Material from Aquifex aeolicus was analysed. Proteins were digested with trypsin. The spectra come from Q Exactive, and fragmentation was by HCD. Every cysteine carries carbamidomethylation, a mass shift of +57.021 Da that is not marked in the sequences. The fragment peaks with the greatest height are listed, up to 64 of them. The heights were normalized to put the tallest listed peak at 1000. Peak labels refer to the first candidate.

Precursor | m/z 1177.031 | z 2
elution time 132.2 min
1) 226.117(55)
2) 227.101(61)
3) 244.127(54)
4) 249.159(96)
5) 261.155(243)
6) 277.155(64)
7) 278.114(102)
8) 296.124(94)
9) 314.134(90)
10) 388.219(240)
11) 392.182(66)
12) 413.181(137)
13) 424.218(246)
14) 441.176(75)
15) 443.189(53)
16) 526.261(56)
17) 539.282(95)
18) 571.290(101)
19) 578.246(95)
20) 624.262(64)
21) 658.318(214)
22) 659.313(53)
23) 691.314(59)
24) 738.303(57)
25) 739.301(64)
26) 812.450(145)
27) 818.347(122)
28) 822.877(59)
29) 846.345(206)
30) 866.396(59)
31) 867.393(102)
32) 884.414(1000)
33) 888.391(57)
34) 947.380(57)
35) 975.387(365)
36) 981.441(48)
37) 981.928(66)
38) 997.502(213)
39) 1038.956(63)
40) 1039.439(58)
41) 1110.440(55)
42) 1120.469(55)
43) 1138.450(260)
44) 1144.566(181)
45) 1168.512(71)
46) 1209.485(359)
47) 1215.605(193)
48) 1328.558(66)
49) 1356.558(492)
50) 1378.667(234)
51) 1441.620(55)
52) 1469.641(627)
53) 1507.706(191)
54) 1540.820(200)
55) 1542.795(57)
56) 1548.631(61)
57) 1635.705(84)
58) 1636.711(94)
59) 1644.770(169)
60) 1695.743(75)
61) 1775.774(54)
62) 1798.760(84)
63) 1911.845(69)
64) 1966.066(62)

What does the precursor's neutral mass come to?
Result 2352.047 Da; calc: (m/z − 1.00728) × 2.

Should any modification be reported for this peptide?
No reportable modification.

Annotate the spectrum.
- 227.101: internal PE
- 244.127: y2-NH3
- 249.159: a2
- 261.155: y2
- 277.155: b2
- 296.124: internal PES-H2O
- 314.134: internal PES
- 392.182: b3
- 424.218: y3
- 571.290: y4
- 578.246: b5
- 624.262: internal PESFY
- 658.318: y5
- 818.347: a7
- 846.345: b7
- 866.396: y7-H2O
- 867.393: y7-NH3
- 884.414: y7
- 975.387: b8
- 981.441: y16++
- 997.502: y8
- 1038.956: y17++
- 1138.450: b9
- 1144.566: y9
- 1168.512: prec-NH3++
- 1209.485: b10
- 1215.605: y10
- 1328.558: a11
- 1356.558: b11
- 1378.667: y11
- 1469.641: b12
- 1507.706: y12
- 1644.770: y13
- 1695.743: b14

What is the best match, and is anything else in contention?
1. IYDADMHEYAFLPESFYNK (0.99)
Looks chimeric with: YGGYIYSSSEDDFSEIGFSTK, 2+, precursor 1176.51. Ions: b3 278.114, b4 441.176, y5 539.282, y15 1635.705, y16 1798.760, y17 1911.845